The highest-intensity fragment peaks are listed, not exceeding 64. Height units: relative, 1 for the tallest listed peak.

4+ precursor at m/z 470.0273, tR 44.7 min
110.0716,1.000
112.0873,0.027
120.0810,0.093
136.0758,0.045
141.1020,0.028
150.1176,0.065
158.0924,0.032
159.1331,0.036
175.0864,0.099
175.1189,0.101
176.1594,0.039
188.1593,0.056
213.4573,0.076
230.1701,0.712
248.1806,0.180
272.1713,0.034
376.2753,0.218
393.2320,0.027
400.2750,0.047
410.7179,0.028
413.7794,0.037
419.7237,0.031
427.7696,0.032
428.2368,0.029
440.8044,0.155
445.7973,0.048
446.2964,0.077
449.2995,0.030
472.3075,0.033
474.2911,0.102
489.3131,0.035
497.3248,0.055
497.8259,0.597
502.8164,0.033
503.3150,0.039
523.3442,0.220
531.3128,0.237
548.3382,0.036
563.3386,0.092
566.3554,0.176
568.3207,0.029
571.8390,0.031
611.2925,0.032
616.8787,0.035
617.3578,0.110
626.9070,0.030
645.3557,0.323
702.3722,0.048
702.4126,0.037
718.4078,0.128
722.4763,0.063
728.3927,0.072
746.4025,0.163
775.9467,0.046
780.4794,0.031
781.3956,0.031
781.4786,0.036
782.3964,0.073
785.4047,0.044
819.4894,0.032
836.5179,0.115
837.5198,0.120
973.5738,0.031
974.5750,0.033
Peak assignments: 376.2753: y_1+ +K(tmt); 523.3442: y_2+ +F; 440.8044: y_3++ +K(tmt); 497.8259: y_4++ +N; 566.3554: y_5++ +H; 616.8787: y_6++ +T; 702.4126: y_8++ +GN; 775.9467: y_9++ +F; 474.2911: b_2+ +(tmt)-PF; 531.3128: b_3+ +G; 645.3557: b_4+ +N; 746.4025: b_5+ +T; 489.3131: y_4-NH3++; 728.3927: b_5-H2O+; 446.2964: a_2+; 503.3150: a_3+; 617.3578: a_4+; 718.4078: a_5+; 472.3075: int(NK(tmt)); 110.0716: imm H; 120.0810: imm F; 230.1701: intact tag
Match: (tmt)-PFGNTHNK(tmt)FK(tmt), 99%
Modified residues: a TMT 6/10/11-plex tag on the N-terminus, a TMT 6/10/11-plex tag on K8 and a TMT 6/10/11-plex tag on K10; Molecular formula: C79[13C]12H140N19[15N]3O20; Calculated monoisotopic mass: 1876.0928 Da; Mass error: -6.8 ppm; Backbone bonds with an ion: 9 of 9; Protein: Creatine kinase M-type (CKM, F7BR99); Order taken from the database: none

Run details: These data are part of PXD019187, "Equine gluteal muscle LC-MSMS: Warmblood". In terms of species, the sample is from Equus caballus. Digestion enzyme: trypsin. Instrument for these spectra: Q Exactive HF.